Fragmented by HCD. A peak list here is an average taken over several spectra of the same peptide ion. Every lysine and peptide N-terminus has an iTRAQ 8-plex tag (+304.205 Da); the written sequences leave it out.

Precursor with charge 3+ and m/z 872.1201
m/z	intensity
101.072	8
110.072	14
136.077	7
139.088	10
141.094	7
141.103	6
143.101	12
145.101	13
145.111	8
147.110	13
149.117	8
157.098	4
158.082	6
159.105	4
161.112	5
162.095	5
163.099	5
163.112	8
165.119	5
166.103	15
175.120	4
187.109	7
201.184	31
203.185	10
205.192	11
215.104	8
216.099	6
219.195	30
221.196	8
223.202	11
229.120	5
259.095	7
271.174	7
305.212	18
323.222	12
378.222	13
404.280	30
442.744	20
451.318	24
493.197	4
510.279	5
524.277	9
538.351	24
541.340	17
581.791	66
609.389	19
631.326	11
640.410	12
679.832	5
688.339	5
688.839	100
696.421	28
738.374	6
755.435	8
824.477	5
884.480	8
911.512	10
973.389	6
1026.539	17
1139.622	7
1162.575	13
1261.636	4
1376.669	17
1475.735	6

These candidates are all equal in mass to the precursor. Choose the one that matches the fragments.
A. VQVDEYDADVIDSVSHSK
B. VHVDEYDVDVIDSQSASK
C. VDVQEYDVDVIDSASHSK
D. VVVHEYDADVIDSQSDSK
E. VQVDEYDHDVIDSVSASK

B
Matches (b and y ions) = 3 for A, 25 for B, 3 for C, 3 for D and 5 for E.

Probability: 99%
Fragment annotation:
- 101.07: imm(Q)
- 110.07: imm(H)
- 136.08: imm(Y)
- 187.11: internal VD-CO
- 215.10: internal VD
- 216.10: internal SQ
- 229.12: internal ID
- 271.17: b2(2+)
- 305.21: tag ion
- 378.22: b4(2+)
- 404.28: b1
- 442.74: b5(2+)
- 451.32: y1
- 493.20: internal YDVD
- 524.28: b6(2+)
- 538.35: y2
- 541.34: b2
- 581.79: b7(2+)
- 609.39: y3
- 631.33: b8(2+)
- 640.41: b3
- 679.83: b9-H2O(2+)
- 688.84: b9(2+)
- 696.42: y4
- 738.37: b10(2+)
- 755.44: b4
- 824.48: y5
- 884.48: b5
- 911.51: y6
- 1026.54: y7
- 1139.62: y8
- 1162.58: b7
- 1261.64: b8
- 1376.67: b9
- 1475.74: b10